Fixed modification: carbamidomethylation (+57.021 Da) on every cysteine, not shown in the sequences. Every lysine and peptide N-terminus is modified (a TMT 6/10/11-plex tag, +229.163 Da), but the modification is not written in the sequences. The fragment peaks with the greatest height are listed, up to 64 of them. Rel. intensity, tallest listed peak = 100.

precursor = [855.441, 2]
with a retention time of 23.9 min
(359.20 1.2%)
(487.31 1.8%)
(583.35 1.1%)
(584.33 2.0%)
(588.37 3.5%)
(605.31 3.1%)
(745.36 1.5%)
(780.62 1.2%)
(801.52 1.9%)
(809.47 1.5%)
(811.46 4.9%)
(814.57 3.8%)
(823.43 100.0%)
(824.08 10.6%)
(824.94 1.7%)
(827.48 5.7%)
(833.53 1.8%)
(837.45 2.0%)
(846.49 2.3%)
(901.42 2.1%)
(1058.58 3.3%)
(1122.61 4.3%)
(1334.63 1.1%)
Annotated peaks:
m/z 809.47: y5
m/z 1122.61: y8 +PSE
m/z 588.37: b3 +EQT
m/z 901.42: b6 +PSE
m/z 846.49: parent-18^2
Match: EQTPSEAM[Oxidation]SQK - probable
Calculated monoisotopic mass: 1708.8707 Da; Explained intensity: 8%; Measured neutral mass: 1708.867 Da; Order not fixed by the main ion series: E1-T3, P4-E6, A7-K11

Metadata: organism=Homo sapiens. Conditions of this sample: fraction: 5. Cleaved with trypsin. Run on Orbitrap Fusion Lumos, fragmented with CID. Fragment tolerance: 0.5 m/z.